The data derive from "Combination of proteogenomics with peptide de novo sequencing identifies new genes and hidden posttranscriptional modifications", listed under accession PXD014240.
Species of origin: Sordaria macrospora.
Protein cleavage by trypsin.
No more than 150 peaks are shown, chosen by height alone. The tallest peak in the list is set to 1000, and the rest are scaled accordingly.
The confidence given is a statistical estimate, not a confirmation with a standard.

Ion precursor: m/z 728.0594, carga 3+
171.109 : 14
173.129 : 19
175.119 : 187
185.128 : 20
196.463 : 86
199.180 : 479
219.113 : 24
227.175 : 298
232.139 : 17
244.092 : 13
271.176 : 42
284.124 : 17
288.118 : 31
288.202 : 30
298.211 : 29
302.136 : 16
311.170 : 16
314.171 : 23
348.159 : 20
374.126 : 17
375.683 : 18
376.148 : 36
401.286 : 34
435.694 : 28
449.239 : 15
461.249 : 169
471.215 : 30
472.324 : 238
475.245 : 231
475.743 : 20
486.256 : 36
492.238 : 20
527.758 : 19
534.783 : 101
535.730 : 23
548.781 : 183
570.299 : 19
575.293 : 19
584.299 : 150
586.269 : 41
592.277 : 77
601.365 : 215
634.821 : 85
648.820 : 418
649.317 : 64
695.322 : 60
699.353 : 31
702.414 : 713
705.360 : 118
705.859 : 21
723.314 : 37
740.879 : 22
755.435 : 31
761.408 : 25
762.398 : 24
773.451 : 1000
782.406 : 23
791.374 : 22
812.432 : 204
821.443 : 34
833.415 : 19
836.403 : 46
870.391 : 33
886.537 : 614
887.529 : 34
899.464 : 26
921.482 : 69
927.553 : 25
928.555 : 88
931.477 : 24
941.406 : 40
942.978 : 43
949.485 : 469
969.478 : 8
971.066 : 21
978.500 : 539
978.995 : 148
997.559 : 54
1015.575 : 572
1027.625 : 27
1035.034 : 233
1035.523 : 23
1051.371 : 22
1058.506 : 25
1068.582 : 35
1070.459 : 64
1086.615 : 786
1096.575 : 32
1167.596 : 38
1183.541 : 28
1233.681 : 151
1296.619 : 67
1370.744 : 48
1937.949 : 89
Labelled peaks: [(175.119, "y1 +R"), (288.202, "y2 +L"), (401.286, "y3 +I"), (472.324, "y4 +A"), (601.365, "y5 +E"), (702.414, "y6 +T"), (773.451, "y7 +A"), (886.537, "y8 +L"), (1015.575, "y9 +E"), (1086.615, "y10 +A"), (1233.681, "y11 +F"), (1370.744, "y12 +H"), (821.443, "y14++ +RD"), (942.978, "y16++ +QD"), (978.500, "y17++ +A"), (1035.034, "y18++ +L"), (227.175, "b2 +IL"), (298.211, "b3 +A"), (812.432, "b7"), (949.485, "b8 +H"), (475.245, "b8++"), (548.781, "b9++ +F"), (1167.596, "b10 +A"), (584.299, "b10++"), (1296.619, "b11 +E"), (648.820, "b11++"), (705.360, "b12++ +L"), (740.879, "b13++ +A"), (271.176, "y2-NH3"), (755.435, "y7-H2O"), (997.559, "y9-H2O"), (931.477, "b8-H2O"), (575.293, "b10-H2O++"), (782.406, "b14-H2O++"), (199.180, "a2"), (185.128, "int(LA)"), (219.113, "int(FA)"), (244.092, "int(QD)"), (284.124, "int(ATE-H2O)"), (302.136, "int(ATE)"), (314.171, "int(AEL)"), (475.743, "b8++ isotope"), (649.317, "b11++ isotope"), (705.859, "b12++ isotope"), (978.995, "y17++ isotope")]
Candidate: ILAQDRDHFAELATEAILR
Estimated confidence: 0.99
Theoretical neutral mass: 2181.1542 Da
Share of listed intensity explained: 82%
Bond coverage: 16 of 18
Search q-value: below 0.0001
Protein: CCT-beta (SMACR_03648, A0A8S9A137)
Protein positions: 123-141
Organism: Sordaria macrospora
Stretches of unproven order: Q4-D5, R6-D7